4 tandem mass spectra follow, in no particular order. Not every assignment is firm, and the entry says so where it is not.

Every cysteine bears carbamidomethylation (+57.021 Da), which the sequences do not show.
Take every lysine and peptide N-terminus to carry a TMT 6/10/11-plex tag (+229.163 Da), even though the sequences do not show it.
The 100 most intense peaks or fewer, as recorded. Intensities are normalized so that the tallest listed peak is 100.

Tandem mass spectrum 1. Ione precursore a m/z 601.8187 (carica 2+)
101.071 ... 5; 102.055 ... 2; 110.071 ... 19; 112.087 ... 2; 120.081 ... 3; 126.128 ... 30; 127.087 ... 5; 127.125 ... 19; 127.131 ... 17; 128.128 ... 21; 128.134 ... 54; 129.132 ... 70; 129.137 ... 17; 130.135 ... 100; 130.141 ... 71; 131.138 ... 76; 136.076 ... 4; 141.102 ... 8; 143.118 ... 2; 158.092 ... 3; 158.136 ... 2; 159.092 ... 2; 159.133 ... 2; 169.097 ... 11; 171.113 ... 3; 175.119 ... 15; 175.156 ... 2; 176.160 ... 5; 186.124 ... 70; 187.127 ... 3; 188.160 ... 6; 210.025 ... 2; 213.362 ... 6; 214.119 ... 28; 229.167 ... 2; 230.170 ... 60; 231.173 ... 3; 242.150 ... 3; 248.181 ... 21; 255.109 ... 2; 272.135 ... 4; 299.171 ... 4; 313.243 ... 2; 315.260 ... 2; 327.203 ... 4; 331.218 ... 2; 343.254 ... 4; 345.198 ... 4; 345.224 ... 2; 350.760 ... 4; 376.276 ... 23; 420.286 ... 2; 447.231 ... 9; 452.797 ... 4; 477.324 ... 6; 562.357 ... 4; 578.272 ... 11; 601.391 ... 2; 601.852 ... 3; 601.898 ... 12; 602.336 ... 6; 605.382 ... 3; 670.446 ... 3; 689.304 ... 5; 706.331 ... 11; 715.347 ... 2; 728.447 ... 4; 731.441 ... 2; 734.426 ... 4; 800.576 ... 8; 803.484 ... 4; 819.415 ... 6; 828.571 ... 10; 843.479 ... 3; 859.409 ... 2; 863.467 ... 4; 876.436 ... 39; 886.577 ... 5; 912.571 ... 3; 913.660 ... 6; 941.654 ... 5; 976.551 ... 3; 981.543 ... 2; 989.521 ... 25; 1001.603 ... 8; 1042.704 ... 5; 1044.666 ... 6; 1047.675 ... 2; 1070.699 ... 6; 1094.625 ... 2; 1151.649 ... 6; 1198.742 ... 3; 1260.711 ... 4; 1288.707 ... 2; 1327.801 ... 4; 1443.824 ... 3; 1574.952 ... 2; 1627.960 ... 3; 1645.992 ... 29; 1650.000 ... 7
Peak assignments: no assignments
Candidates: no confident match

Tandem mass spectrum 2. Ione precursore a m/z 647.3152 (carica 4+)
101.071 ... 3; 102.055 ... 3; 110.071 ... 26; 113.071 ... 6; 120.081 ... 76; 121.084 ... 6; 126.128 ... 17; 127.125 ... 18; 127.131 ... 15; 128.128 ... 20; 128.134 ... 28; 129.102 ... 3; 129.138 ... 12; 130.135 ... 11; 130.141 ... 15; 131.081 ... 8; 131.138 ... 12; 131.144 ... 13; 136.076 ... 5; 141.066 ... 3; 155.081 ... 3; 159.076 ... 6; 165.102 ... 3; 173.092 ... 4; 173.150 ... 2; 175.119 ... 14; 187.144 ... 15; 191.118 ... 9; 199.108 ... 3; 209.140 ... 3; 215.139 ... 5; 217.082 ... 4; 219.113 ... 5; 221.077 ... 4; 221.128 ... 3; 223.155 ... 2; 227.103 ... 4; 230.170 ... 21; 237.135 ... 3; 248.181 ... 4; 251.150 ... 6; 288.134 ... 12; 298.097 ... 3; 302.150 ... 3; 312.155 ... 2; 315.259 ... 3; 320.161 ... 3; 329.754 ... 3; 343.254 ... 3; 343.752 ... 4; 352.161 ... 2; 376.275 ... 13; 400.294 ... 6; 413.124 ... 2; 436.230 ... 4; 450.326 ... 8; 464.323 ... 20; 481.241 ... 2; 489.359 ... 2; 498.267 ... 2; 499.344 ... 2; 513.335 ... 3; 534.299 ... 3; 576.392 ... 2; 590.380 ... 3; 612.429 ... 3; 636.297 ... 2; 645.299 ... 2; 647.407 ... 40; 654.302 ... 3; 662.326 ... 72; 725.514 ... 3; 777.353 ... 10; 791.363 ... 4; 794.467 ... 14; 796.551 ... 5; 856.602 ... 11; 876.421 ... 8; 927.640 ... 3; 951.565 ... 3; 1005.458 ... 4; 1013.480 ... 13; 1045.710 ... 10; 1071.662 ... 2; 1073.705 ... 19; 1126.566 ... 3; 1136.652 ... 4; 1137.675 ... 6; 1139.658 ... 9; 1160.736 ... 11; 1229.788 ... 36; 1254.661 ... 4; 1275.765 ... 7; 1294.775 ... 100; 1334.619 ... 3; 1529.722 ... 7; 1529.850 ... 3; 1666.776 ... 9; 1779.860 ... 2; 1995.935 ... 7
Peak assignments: no assignments
Candidates: unassigned

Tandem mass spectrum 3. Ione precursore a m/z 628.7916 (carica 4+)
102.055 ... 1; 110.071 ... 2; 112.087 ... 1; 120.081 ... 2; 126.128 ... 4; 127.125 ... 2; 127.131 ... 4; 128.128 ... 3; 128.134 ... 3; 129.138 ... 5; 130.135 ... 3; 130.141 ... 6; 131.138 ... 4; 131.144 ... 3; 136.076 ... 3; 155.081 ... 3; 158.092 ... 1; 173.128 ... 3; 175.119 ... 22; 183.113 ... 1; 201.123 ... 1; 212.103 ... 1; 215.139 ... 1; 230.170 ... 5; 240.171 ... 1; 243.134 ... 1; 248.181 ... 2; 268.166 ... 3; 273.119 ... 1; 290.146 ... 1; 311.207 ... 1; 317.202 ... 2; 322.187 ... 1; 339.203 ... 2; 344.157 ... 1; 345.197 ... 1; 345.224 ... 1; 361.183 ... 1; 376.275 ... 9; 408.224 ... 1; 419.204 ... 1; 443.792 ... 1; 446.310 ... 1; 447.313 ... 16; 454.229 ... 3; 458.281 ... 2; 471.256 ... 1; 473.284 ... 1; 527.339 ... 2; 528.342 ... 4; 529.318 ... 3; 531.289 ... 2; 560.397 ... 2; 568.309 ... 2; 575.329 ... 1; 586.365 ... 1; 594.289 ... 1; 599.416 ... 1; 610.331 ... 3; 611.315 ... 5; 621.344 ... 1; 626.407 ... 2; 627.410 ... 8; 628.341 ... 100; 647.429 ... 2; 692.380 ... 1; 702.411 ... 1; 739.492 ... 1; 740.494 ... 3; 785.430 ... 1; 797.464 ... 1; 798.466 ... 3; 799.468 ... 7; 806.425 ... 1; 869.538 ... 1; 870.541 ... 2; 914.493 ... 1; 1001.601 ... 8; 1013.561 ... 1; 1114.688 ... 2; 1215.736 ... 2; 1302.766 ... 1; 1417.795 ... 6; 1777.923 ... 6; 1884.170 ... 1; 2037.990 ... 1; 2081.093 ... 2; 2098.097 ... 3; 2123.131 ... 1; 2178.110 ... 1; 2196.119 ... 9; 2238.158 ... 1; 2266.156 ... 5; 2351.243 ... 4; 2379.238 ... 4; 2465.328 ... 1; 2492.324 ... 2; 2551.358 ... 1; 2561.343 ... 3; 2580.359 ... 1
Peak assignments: no assignments
Candidates: no peptide assigned

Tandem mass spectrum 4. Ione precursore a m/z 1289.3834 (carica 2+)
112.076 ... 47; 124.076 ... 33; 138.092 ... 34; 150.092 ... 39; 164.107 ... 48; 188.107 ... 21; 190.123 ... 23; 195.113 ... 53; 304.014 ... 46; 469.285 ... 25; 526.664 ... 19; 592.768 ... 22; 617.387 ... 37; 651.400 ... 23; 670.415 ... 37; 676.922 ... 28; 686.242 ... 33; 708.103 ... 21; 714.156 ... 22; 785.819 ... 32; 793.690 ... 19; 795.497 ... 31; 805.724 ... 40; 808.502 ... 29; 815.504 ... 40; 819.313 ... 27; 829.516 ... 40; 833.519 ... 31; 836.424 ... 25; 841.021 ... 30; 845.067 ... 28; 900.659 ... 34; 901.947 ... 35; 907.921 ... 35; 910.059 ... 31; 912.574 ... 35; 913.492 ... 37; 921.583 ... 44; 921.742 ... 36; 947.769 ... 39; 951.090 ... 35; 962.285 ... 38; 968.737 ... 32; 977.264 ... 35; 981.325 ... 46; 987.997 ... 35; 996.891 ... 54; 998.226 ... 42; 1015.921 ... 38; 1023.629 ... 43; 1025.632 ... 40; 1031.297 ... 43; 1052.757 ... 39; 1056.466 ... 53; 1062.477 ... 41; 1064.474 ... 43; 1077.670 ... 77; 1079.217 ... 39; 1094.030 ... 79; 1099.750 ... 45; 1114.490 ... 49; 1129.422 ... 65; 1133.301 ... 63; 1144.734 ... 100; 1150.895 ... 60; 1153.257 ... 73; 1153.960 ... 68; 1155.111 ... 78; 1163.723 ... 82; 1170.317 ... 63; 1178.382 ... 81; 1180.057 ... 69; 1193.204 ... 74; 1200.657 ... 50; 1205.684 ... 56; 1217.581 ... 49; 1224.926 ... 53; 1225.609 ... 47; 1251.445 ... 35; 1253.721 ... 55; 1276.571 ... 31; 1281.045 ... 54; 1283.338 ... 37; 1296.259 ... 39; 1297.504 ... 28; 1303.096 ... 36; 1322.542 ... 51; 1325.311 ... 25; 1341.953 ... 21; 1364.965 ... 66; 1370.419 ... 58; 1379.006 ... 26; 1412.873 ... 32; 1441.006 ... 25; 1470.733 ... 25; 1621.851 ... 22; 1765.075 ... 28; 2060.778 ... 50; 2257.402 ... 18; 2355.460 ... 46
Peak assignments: no assignments
Candidates: unidentified

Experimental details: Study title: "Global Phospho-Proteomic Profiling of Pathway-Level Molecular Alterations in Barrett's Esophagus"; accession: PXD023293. The sample derives from Homo sapiens. Proteins were cut into peptides with trypsin. Spectrometer: Q Exactive HF-X. Fragments with a clear isotope pattern were recalculated as singly charged ions.